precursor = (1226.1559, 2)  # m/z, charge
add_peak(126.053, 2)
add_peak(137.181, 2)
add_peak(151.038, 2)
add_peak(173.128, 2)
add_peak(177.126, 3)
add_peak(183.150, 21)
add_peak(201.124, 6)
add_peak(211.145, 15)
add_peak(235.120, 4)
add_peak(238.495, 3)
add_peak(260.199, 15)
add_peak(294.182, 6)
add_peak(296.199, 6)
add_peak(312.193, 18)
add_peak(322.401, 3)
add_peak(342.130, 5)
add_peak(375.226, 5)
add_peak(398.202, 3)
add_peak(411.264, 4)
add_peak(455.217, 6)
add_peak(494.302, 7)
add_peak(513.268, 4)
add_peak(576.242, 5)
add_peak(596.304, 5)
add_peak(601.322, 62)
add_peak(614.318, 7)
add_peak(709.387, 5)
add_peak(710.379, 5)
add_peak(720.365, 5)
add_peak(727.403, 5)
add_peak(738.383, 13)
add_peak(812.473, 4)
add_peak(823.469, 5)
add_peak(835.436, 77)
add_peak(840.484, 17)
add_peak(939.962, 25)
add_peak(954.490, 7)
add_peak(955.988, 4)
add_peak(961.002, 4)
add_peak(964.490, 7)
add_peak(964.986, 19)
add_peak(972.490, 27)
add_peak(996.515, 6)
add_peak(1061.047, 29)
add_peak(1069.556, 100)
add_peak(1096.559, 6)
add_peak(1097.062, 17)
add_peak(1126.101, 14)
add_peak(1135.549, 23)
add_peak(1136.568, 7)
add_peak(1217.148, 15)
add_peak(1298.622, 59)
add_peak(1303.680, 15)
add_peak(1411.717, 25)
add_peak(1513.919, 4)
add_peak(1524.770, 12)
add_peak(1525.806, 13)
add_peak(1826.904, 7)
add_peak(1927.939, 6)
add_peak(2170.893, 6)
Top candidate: LSIPITSNTLIYYHPHPEDIK
Confidence: high, 99%
Molecular formula: C114H175N27O33; Precursor mass error: +5.2 ppm; Intensity explained: 76%; Source protein: Caspase recruitment domain-containing protein 8 (CARD8, Q9Y2G2); Taxon: Homo sapiens; Precursor neutral mass: 2450.297 Da; Order not shown by the fragments: L1-S2, S7-L10, P17-E18, I20-K21
Peak identities:
add_peak(126.053, 2) [?]
add_peak(137.181, 2) [?]
add_peak(151.038, 2) [?]
add_peak(173.128, 2) [a2]
add_peak(177.126, 3) [?]
add_peak(183.150, 21) [internal IP-CO]
add_peak(201.124, 6) [b2]
add_peak(211.145, 15) [internal IP]
add_peak(235.120, 4) [internal HP]
add_peak(238.495, 3) [?]
add_peak(260.199, 15) [y2]
add_peak(294.182, 6) [internal PIT-H2O]
add_peak(296.199, 6) [b3-H2O]
add_peak(312.193, 18) [internal PIT]
add_peak(322.401, 3) [?]
add_peak(342.130, 5) [internal PED]
add_peak(375.226, 5) [y3]
add_peak(398.202, 3) [?]
add_peak(411.264, 4) [b4]
add_peak(455.217, 6) [internal PEDI]
add_peak(494.302, 7) [?]
add_peak(513.268, 4) [internal PITSN]
add_peak(576.242, 5) [internal PHPED]
add_peak(596.304, 5) [?]
add_peak(601.322, 62) [y5]
add_peak(614.318, 7) [internal PITSNT]
add_peak(709.387, 5) [?]
add_peak(710.379, 5) [?]
add_peak(720.365, 5) [y6-H2O]
add_peak(727.403, 5) [?]
add_peak(738.383, 13) [y6]
add_peak(812.473, 4) [?]
add_peak(823.469, 5) [?]
add_peak(835.436, 77) [y7]
add_peak(840.484, 17) [?]
add_peak(939.962, 25) [?]
add_peak(954.490, 7) [y8-H2O]
add_peak(955.988, 4) [y16-NH3 2+]
add_peak(961.002, 4) [?]
add_peak(964.490, 7) [y16 2+]
add_peak(964.986, 19) [?]
add_peak(972.490, 27) [y8]
add_peak(996.515, 6) [?]
add_peak(1061.047, 29) [y18-NH3 2+]
add_peak(1069.556, 100) [y18 2+]
add_peak(1096.559, 6) [b19 2+]
add_peak(1097.062, 17) [?]
add_peak(1126.101, 14) [y19 2+]
add_peak(1135.549, 23) [y9]
add_peak(1136.568, 7) [?]
add_peak(1217.148, 15) [precursor-H2O 2+]
add_peak(1298.622, 59) [y10]
add_peak(1303.680, 15) [?]
add_peak(1411.717, 25) [y11]
add_peak(1513.919, 4) [?]
add_peak(1524.770, 12) [?]
add_peak(1525.806, 13) [?]
add_peak(1826.904, 7) [y15]
add_peak(1927.939, 6) [y16]
add_peak(2170.893, 6) [?]

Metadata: The analysed material came from Homo sapiens. The proteins had been digested by trypsin. Frag. method: HCD.